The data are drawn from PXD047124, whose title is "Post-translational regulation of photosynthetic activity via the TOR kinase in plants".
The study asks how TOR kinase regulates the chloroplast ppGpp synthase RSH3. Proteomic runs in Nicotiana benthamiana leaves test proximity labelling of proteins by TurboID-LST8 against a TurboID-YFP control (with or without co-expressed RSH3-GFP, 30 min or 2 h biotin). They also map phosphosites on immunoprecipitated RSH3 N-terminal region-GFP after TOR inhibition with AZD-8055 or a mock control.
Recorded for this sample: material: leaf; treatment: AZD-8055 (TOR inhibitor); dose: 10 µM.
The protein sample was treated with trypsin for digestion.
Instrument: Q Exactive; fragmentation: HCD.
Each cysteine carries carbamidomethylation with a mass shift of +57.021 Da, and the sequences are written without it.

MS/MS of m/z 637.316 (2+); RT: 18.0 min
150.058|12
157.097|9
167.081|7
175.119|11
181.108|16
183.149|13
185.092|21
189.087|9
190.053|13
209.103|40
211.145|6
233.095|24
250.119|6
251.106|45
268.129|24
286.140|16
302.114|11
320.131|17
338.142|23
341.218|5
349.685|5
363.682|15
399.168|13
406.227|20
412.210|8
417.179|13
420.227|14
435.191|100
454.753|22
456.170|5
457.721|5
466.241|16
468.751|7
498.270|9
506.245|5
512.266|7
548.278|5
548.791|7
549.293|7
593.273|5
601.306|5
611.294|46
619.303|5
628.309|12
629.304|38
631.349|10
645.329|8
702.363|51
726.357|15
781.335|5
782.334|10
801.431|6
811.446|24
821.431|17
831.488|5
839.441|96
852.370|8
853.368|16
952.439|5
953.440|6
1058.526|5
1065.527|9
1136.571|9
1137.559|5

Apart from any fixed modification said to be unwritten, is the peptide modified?
No, there is none to report.

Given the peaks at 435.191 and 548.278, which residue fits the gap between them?
gap=113.087; residue=leucine or isoleucine (L/I); residue mass=113.084

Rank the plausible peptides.
HAEKYPIPSTM (confident, 99%)

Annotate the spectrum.
150.058: y1
157.097: int PS-28
167.081: int PS-18
181.108: a2
183.149: int PI-28
185.092: int PS
189.087: int ST
209.103: b2
211.145: int PI
233.095: y2-18
251.106: y2
268.129: int PST-18
286.140: int PST
320.131: b3-18
338.142: b3
363.682: b6^2
417.179: y4-18
420.227: b7^2
435.191: y4
466.241: b4
468.751: b8^2
512.266: b9^2
548.278: y5
601.306: a5
611.294: b5-18
628.309: parent-18^2
629.304: b5
645.329: y6
726.357: b6
811.446: a7
821.431: b7-18
839.441: b7
1065.527: y9
1136.571: y10

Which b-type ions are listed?
b2, b3, b4, b5, b6, b7, b8 and b9.

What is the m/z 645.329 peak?
The peak at m/z 645.329 is assigned to y6, which represents the last 6 residues (PIPSTM), charge 1+.

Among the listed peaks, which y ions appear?
y1, y2, y4, y5, y6, y9 and y10.

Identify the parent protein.
Catalase (LOC104241039, A0A1U7Y628, Nicotiana sylvestris), residues 402 to 412 (other genes whose proteins hold it: 3).